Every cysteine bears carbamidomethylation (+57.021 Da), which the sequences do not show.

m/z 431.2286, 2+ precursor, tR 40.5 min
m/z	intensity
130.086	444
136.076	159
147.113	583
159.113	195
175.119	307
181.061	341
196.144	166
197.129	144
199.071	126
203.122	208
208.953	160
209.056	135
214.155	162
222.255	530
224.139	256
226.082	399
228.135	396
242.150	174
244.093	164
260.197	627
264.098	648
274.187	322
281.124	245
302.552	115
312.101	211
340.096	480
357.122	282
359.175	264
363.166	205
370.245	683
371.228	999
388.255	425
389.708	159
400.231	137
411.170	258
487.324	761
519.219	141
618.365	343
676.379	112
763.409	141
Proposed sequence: ENMVQLK
Assignment confidence: 99%
Alternative assignments: -
Formula: C36H64N10O12S
Error: +0.1 ppm
Explained intensity: 47%
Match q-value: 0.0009
Protein match: phosphoserine transaminase (KK1_021611, A0A151TLR1)
Residues: 306-312
Species: Cajanus cajan
Peak identities:
y1-NH3: 130.09
y1: 147.11
b2-H2O: 226.08
b2: 244.09
y2: 260.20
b3-H2O: 357.12
internal MVQ: 359.18
y3-H2O: 370.25
y3-NH3: 371.23
y3: 388.26
y4: 487.32
y5: 618.37

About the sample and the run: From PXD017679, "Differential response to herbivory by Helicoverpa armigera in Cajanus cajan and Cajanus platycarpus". Sample source (organism): Cajanus cajan. Sample details: material: leaf. The proteins were cleaved with trypsin. Spectrometer: Q Exactive HF.